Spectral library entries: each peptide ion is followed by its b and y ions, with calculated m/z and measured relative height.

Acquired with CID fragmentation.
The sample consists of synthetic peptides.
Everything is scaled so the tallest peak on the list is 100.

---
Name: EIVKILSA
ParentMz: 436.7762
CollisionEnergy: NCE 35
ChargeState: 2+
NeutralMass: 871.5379
x: [177.087, 243.134, 290.171, 315.713, 392.252, 403.255, 531.350, 630.419, 696.465]
I: [100, 5, 18, 10, 13, 46, 67, 23, 5]
ann: ["y2", "b2", "y3", "y6++", "b7++", "y4", "y5", "y6", "b6"]

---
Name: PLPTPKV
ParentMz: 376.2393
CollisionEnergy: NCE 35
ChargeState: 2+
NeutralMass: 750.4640
x: [211.144, 271.171, 308.197, 317.700, 327.713, 343.234, 506.297, 541.334]
I: [49, 6, 1, 5, 2, 4, 1, 100]
ann: ["b2", "y5++", "b3", "b6++", "y6++", "y3", "b5", "y5"]

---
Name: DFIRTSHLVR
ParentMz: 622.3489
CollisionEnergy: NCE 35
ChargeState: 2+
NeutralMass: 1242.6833
x: [175.119, 263.103, 274.187, 376.187, 387.271, 429.217, 434.759, 485.759, 491.301, 524.330, 532.288, 535.293, 564.835, 611.362, 712.410, 720.367, 857.426, 970.510, 1069.579]
I: [2, 3, 1, 1, 2, 7, 2, 10, 4, 3, 5, 4, 100, 6, 14, 2, 5, 5, 19]
ann: ["y1", "b2", "y2", "b3", "y3", "b7++", "y7++", "b8++", "y8++", "y4", "b4", "b9++", "y9++", "y5", "y6", "b6", "b7", "b8", "b9"]

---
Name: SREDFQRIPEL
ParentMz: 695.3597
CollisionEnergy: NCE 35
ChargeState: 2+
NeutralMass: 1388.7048
x: [244.140, 358.197, 373.183, 451.758, 460.223, 471.281, 488.210, 516.765, 565.291, 573.793, 627.382, 629.812, 635.278, 651.844, 755.441, 763.337, 902.509, 919.438, 1017.536, 1032.522, 1129.575, 1146.579]
I: [6, 21, 6, 8, 69, 10, 90, 27, 12, 2, 10, 56, 10, 15, 12, 10, 100, 6, 6, 4, 4, 12]
ann: ["b2", "y3", "b3", "y7++", "b7++", "y4", "b4", "b8++", "b9++", "y9++", "y5", "b10++", "b5", "y10++", "y6", "b6", "y7", "b7", "y8", "b8", "b9", "y9"]

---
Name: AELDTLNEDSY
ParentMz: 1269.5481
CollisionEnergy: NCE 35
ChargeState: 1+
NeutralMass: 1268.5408
x: [384.140, 429.198, 513.183, 530.246, 627.226, 643.330, 740.310, 757.373, 841.357, 886.415, 956.384, 1001.442, 1069.468, 1088.474, 1198.511]
I: [1, 8, 4, 11, 34, 56, 53, 29, 35, 93, 17, 91, 35, 100, 6]
ann: ["y3", "b4", "y4", "b5", "y5", "b6", "y6", "b7", "y7", "b8", "y8", "b9", "y9", "b10", "y10"]

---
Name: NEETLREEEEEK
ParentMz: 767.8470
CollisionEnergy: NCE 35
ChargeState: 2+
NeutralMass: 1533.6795
x: [244.093, 276.155, 373.135, 405.198, 474.183, 534.241, 565.752, 581.783, 630.273, 646.304, 663.283, 694.794, 710.826, 743.368, 792.326, 872.411, 948.427, 1001.453, 1061.511, 1130.496, 1162.559, 1259.539, 1291.601, 1388.581]
I: [6, 19, 7, 11, 4, 20, 4, 13, 6, 50, 15, 4, 15, 13, 11, 22, 13, 50, 9, 63, 17, 100, 9, 63]
ann: ["b2", "y2", "b3", "y3", "b4", "y4", "b9++", "y9++", "b10++", "y10++", "y5", "b11++", "y11++", "b6", "y6", "b7", "y7", "b8", "y8", "b9", "y9", "b10", "y10", "b11"]

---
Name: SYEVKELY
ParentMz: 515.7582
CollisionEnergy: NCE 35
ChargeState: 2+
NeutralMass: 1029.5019
x: [182.081, 251.103, 295.165, 326.189, 368.679, 380.145, 390.711, 424.208, 425.221, 472.242, 479.214, 552.303, 607.309, 651.371, 736.351, 780.414, 849.435]
I: [48, 42, 6, 1, 2, 19, 2, 13, 28, 6, 18, 22, 4, 36, 8, 98, 100]
ann: ["y1", "b2", "y2", "y5++", "b6++", "b3", "y6++", "y3", "b7++", "y7++", "b4", "y4", "b5", "y5", "b6", "y6", "b7"]

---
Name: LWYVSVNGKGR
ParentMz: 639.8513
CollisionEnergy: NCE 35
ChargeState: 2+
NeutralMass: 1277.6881
x: [232.140, 300.171, 315.688, 359.204, 360.235, 408.738, 417.257, 463.234, 490.270, 531.300, 552.795, 562.302, 583.309, 630.368, 649.334, 717.400, 748.403, 816.469, 862.446, 919.467, 979.532, 1047.562, 1104.584]
I: [5, 46, 1, 5, 3, 4, 10, 41, 66, 28, 2, 7, 22, 79, 2, 100, 3, 64, 1, 2, 84, 1, 2]
ann: ["y2", "b2", "y6++", "y7++", "y3", "y8++", "y4", "b3", "y9++", "y5", "b10++", "b4", "y10++", "y6", "b5", "y7", "b6", "y8", "b7", "b8", "y9", "b9", "b10"]

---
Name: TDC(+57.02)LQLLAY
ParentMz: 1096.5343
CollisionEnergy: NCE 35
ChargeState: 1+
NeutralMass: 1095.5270
x: [490.197, 607.345, 618.255, 731.339, 844.423, 880.460, 915.460]
I: [2, 2, 4, 16, 58, 5, 100]
ann: ["b4", "y5", "b5", "b6", "b7", "y7", "b8"]